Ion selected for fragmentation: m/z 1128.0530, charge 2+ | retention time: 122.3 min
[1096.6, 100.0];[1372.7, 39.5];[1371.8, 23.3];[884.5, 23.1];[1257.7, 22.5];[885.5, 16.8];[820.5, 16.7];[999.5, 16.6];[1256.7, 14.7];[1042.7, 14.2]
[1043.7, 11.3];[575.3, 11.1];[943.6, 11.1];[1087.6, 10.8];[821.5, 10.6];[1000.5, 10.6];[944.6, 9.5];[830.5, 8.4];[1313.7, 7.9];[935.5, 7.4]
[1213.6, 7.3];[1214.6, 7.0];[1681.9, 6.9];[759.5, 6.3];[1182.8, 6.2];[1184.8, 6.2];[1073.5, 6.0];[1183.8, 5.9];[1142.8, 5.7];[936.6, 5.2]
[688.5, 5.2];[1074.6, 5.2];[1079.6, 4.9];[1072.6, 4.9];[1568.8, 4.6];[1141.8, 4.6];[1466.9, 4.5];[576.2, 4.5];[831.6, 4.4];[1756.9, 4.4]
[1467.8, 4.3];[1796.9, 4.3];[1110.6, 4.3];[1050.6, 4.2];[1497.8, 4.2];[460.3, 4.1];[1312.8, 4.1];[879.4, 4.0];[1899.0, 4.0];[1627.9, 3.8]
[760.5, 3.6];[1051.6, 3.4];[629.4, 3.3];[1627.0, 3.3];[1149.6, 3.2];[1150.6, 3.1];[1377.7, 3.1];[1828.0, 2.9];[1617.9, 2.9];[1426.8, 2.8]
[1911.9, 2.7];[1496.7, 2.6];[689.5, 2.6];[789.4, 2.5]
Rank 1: [TMT6plex]-DDDIAALVVDN[Deamidated]GSGM[Oxidation]C[Carbamidomethyl]K[TMT6plex] (prob. 0.99)
Mods: a TMT 6/10/11-plex tag on the N-terminus, deamidation on N11, oxidation on M15, carbamidomethylation on C16 and a TMT 6/10/11-plex tag on K17
Formula: C87[13C]8H157N21[15N]2O35S2
Calculated mass: 2254.0863 Da
Precursor mass error: +2.3 ppm
Protein's organism: Homo sapiens
Assigned peaks:
y8-H2O: 1096.6
b11: 1371.8
y6: 884.5
y6 M+1: 885.5
y7: 999.5
b10: 1256.7
b8: 1042.7
b8 M+1: 1043.7
b3: 575.3
b7: 943.6
y7 M+1: 1000.5
b6: 830.5
y9: 1213.6
b5: 759.5
b4: 688.5
b9: 1141.8
b3 M+1: 576.2
b6 M+1: 831.6
b13-H2O: 1497.8
b2: 460.3
y10: 1312.8
b5 M+1: 760.5
y12: 1496.7
b4 M+1: 689.5

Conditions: The sample under study is from Homo sapiens. Sample details: run type: fraction series; strain: Jurkat; material: cells; health: T-cell acute lymphoblastic leukemia cell line; time: 4 hours; tmt channels: vehicle (DMSO) x3, ALV1 1 µM, ALV2 1 µM; fraction: 15. Protease: trypsin. Instrument and fragmentation method: Orbitrap Fusion Lumos, CID. The fragment scans are low resolution (about ±0.5 m/z).